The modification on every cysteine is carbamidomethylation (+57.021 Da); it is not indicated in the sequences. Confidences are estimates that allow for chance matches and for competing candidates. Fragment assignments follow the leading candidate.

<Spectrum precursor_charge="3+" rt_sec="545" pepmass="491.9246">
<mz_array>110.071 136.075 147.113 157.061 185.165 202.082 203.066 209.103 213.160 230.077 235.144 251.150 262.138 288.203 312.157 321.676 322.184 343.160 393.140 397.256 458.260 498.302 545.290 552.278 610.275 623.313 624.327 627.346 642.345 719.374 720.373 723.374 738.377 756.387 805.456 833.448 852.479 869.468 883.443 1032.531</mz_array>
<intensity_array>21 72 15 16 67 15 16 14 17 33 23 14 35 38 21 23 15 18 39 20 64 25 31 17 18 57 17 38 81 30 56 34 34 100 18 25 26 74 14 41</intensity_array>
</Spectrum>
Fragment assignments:
y1 147.113
y3 397.256
y4 498.302
y5 627.346
y6 756.387
y7 869.468
y8 1032.531
b2 213.160
y6-H2O 738.377
a2 185.165
int. LND 343.160
int. NDY 393.140
imm. H 110.071
imm. Y 136.075
Peptide call: VLNDYLEETHLK (prob. 99%)
Calculated monoisotopic mass: 1472.7511 Da; Precursor mass error: +0.6 ppm; Bond coverage: 8 of 11; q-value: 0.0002; Observed mass: 1472.752 Da; Residues the ladder does not order: V1-L2, N3-D4, H10-L11

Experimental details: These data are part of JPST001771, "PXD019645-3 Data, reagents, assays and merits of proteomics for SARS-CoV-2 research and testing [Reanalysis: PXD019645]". Experimental condition: material: cells. The protease here was trypsin. MS used: Orbitrap Fusion Lumos.